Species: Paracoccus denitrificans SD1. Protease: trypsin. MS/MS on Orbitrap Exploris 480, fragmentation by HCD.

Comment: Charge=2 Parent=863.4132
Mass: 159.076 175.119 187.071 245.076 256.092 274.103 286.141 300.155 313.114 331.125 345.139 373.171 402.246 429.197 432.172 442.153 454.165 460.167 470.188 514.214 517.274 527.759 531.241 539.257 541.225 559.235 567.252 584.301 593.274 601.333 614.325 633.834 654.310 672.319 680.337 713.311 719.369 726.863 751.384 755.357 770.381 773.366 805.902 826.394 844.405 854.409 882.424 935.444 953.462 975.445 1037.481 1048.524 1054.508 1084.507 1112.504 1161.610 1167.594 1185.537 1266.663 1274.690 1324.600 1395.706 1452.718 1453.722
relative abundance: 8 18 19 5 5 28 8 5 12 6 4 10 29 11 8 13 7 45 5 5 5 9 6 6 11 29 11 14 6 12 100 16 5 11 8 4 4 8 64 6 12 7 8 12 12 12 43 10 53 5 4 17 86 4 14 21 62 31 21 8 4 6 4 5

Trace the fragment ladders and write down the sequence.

Charge 2+ and m/z 863.4132 put the neutral mass of the precursor at 1724.812 Da.

Starting from water plus a proton (19.018), the y series reads from the C-terminus:
y1 175.119: +156.101 = R
y3 402.246: +227.127 = a gap consistent with A + R, or L/I + N, or Q + V
y4 517.274: +115.028 = D
y5 614.325: +97.051 = P
y6 751.384: +137.059 = H
y7 882.424: +131.040 = M
y8 953.462: +71.038 = A
y9 1054.508: +101.046 = T
y10 1167.594: +113.086 = L/I
y11 1266.663: +99.069 = V
y12 1395.706: +129.043 = E
y13 1452.718: +57.012 = G
Subtracting the last y ion from MH+: 273.10 = a gap consistent with S + W

b series from the N-terminal end, starting value H+ (1.007):
b? 187.071: +186.064 = a gap consistent with W, or A + D, or E + G
b? 274.103: +87.032 = S
b? 331.125: +57.022 = G
b? 460.167: +129.042 = E
b? 559.235: +99.068 = V
b? 672.319: +113.084 = L/I
b? 773.366: +101.047 = T
b? 844.405: +71.039 = A
b? 975.445: +131.040 = M
b? 1112.504: +137.059 = H

Sequence with mass gaps: <gap 186.064>SGEVLTAMHPD<gap 227.127>R. I and L are not distinguished.

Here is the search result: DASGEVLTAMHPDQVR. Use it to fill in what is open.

- DA: calculated 186.064, observed 186.064
- QV: calculated 227.127, observed 227.127
The whole peptide comes to 1724.815 Da, against 1724.812 measured.

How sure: very high
Annotation: a_2 at 159.076 | y_1 at 175.119 | b_2 at 187.071 | b_3-H2O at 256.092 | b_3 at 274.103 | internal GEV at 286.141 | b_4-H2O at 313.114 | b_4 at 331.125 | internal ASGE at 345.139 | internal SGEV at 373.171 | y_3 at 402.246 | a_5 at 432.172 | b_5-H2O at 442.153 | b_5 at 460.167 | y_4 at 517.274 | y_9²⁺ at 527.759 | a_6 at 531.241 | b_6-H2O at 541.225 | b_6 at 559.235 | y_10²⁺ at 584.301 | y_5 at 614.325 | y_11²⁺ at 633.834 | b_7-H2O at 654.310 | b_7 at 672.319 | y_13²⁺ at 726.863 | y_6 at 751.384 | b_8-H2O at 755.357 | y_14²⁺ at 770.381 | b_8 at 773.366 | y_15²⁺ at 805.902 | b_9-H2O at 826.394 | b_9 at 844.405 | precursor-H2O²⁺ at 854.409 | y_7 at 882.424 | y_8-H2O at 935.444 | y_8 at 953.462 | b_10 at 975.445 | y_9-NH3 at 1037.481 | y_9 at 1054.508 | a_11 at 1084.507 | b_11 at 1112.504 | y_10 at 1167.594 | y_11 at 1266.663 | y_12 at 1395.706 | y_13 at 1452.718 | y_13 M+1 at 1453.722
Likely co-fragmented peptide: LADEIPEDGADPDLTR [z=2] - b_3 at 300.155 | b_4 at 429.197 | y_5 at 601.333 | y_11 at 1185.537